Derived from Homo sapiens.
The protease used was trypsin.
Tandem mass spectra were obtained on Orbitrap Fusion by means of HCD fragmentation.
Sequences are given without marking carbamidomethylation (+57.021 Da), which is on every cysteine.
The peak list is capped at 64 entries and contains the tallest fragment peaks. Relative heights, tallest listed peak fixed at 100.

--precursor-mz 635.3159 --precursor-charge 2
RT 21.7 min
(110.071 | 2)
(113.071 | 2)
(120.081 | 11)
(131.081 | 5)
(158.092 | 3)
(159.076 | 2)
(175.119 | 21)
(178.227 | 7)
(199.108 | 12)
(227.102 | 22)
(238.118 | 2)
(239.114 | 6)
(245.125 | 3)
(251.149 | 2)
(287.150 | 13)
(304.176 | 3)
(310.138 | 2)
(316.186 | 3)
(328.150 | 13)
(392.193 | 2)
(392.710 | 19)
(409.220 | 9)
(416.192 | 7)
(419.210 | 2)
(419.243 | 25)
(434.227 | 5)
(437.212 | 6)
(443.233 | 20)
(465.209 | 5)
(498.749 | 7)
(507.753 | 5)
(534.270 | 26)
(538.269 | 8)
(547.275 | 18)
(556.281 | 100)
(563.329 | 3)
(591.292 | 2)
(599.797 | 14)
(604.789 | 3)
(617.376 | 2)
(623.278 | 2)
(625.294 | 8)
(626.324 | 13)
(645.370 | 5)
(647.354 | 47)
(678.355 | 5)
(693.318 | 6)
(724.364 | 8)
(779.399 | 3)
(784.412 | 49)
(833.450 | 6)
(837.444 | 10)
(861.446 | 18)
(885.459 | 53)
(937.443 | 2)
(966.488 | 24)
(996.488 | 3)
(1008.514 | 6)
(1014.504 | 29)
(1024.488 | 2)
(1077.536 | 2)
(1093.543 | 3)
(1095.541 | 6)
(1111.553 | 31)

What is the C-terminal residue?
R (arginine).

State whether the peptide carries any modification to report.
No reportable modification.

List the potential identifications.
1) ASPETHLDMLR (prob. 99%)

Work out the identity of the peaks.
y(1) at 175.12, y(3) at 419.24, y(4) at 534.27, y(5) at 647.35, y(6) at 784.41, y(6)++ at 392.71, y(7) at 885.46, y(7)++ at 443.23, y(8) at 1014.50, y(8)++ at 507.75, y(9) at 1111.55, y(9)++ at 556.28, y(10)++ at 599.80, b(2) at 159.08, b(6) at 623.28, y(1)-NH3 at 158.09, y(7)-H2O++ at 434.23, y(8)-H2O at 996.49, y(8)-H2O++ at 498.75, y(9)-H2O at 1093.54, y(9)-H2O++ at 547.28, b(3)-H2O at 238.12, a(2) at 131.08, internal PE-CO at 199.11, internal PE at 227.10, internal TH at 239.11, internal HL at 251.15, internal PET-H2O at 310.14, internal PET at 328.15, internal PETH at 465.21, internal PETHLD at 693.32, immonium H at 110.07

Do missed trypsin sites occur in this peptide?
Count: 0.

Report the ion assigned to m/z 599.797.
The signal at m/z 599.797 corresponds to y(10)++, namely the last 10 residues (SPETHLDMLR), charge 2+.

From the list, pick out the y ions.
y1, y3, y4, y5, y6, y7, y8, y9 and y10.